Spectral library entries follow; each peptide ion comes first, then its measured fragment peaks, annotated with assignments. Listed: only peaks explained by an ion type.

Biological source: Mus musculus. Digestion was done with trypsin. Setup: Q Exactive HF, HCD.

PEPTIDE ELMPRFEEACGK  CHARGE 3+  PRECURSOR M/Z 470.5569
102.056 16 a1
104.053 65 Imm-M
120.081 54 Imm-F
129.102 56 y1-H2O
130.086 28 y1-NH3
147.113 43 y1
186.123 10 y2-H2O
187.108 6 y2-NH3
204.134 28 y2
215.139 37 a2
225.125 6 b2-H2O
243.135 7 b2
307.144 19 y3
346.168 5 y9^3+
378.180 14 y4
507.220 8 y5
509.740 9 y9-H2O^2+
518.748 100 y9^2+
530.271 9 int PRFE
584.266 29 y10^2+
659.318 13 int PRFEE
730.352 12 int PRFEEA
783.330 4 y7
Certainty: 99%

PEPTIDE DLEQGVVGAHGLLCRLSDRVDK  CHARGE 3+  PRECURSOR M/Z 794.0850
101.072 14 Imm-Q
102.055 12 Imm-E
110.072 28 Imm-H
129.066 14 int GA
129.102 37 y1-H2O
130.087 13 y1-NH3
147.113 23 y1
157.097 7 int GV
201.123 72 a2
229.118 48 b2
240.099 16 int EQ-H2O
258.109 14 int EQ
358.160 18 b3
486.224 6 b4
495.240 10 b10-NH3^2+
517.309 7 y4
543.244 13 b5
632.343 12 y5
642.312 11 b6
718.048 8 y20^3+
756.400 31 y13^2+
788.091 15 p-H2O^3+
788.402 16 p-NH3^3+
791.930 14 y14^2+
811.427 8 y15-H2O^2+
820.439 78 y15^2+
860.965 6 y16-H2O^2+
861.467 15 y16-NH3^2+
869.972 89 y16^2+
874.952 16 b17^2+
919.505 30 y17^2+
939.504 28 y18-NH3^2+
948.014 100 y18^2+
989.470 39 b10-NH3
1003.041 7 y19-H2O^2+
1003.535 24 y19-NH3^2+
1012.046 44 y19^2+
1067.554 8 y20-H2O^2+
1068.053 17 y20-NH3^2+
1076.569 25 y20^2+
Certainty: 99%

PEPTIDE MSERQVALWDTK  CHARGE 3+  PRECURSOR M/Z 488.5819
101.072 7 Imm-Q
102.055 15 Imm-E
104.053 84 Imm-M
129.102 74 y1-H2O
130.086 51 y1-NH3
147.113 93 y1
159.091 32 Imm-W
191.084 15 a2
219.081 10 b2
230.149 15 y2-H2O
248.160 100 y2
345.179 8 y3-H2O
363.187 28 y3
415.197 10 int LWD
501.242 13 int SERQ
549.267 38 y4
604.289 9 a5
623.330 11 y10^2+
632.286 22 b5
650.317 90 b11-H2O^2+
657.847 8 y11-H2O^2+
658.342 8 y11-NH3^2+
662.349 37 y5
666.849 73 y11^2+
703.351 7 a6
731.352 15 b6
733.387 24 y6
802.389 18 b7
915.475 10 b8
Certainty: 99%